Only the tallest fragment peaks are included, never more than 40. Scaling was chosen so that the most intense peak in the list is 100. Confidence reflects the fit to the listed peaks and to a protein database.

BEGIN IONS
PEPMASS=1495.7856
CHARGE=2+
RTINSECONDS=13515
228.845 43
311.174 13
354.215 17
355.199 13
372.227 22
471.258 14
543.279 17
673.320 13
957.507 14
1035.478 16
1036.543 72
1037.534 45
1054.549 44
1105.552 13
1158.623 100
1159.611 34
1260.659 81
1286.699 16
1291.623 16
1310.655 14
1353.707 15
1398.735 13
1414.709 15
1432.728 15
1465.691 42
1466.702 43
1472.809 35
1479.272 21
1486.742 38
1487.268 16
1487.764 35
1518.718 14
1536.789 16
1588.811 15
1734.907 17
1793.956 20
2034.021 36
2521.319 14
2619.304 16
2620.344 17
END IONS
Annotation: 354.215 (y(3)-H2O); 355.199 (y(3)-NH3); 372.227 (y(3)); 471.258 (b(5)); 673.320 (int(PFLEGE)); 957.507 (b(9)); 1158.623 (y(11)); 1260.659 (y(23)^2); 1286.699 (y(12)); 1472.809 (y(14)); 1487.268 (prec-NH3^2); 1487.764 (prec-NH3^2 M+1); 1518.718 (b(14)); 1734.907 (y(16)); 2034.021 (y(19)); 2619.304 (b(25))
Likeliest peptide: TAGQLPFLEGEIFDSVKPGLSAFVDQPK
Match probability: 90%
Could also be: -
Modifications: none | Molecular formula: C138H212N32O42 | Monoisotopic mass: 2989.5437 Da | Measured neutral mass: 2989.557 Da | Order not fixed by the main ion series: T1-L5, P6-E9, G10-I12, F13-D14, S15-V16, P18-D25, Q26-K28

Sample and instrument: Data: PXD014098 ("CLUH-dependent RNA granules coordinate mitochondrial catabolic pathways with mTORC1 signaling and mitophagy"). The sample originates from Mus musculus. Recorded for this sample: material: primary hepatocytes; genotype: liver-specific Cluh knockout. Protein digestion was performed with trypsin. Spectra were acquired by HCD fragmentation; the instrument was Q Exactive.